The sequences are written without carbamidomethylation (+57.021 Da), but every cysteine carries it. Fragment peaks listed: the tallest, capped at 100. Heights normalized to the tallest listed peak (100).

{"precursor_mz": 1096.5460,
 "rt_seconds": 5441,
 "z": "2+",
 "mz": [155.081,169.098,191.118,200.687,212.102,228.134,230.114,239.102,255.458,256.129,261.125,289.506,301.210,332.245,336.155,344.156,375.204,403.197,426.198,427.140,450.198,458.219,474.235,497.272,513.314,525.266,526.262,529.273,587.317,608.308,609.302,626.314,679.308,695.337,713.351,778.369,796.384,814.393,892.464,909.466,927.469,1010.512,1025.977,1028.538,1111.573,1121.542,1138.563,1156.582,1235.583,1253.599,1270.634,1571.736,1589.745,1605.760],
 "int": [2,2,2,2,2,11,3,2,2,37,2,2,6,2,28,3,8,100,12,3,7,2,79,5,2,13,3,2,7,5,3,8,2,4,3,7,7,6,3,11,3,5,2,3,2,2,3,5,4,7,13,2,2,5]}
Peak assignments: 239.102 is y(2), 336.155 is y(3), 450.198 is y(4), 679.308 is y(6), 1605.760 is y(15), 256.129 is b(2), 403.197 is b(3), 474.235 is b(4), 587.317 is b(5), 1111.573 is b(10), 228.134 is a(2), 375.204 is a(3), 155.081 is int(PG), 169.098 is int(PA), 212.102 is int(NP), 230.114 is int(TQ), 344.156 is int(TQN), 426.198 is int(PAEQ), 525.266 is int(PAEQV), 626.314 is int(PAEQVT)
Sequence: [+27.9949]-NIFAIPAEQVTSTITQNPGY
How sure: toss-up, 40%
Precursor neutral mass: 2191.077 Da

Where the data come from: Sample organism: Segatella baroniae B14. Sample conditions: strain: B14; material: cells; medium: M2-B. Cleavage enzyme: trypsin. The spectra come from Q Exactive HF, and fragmentation was by HCD.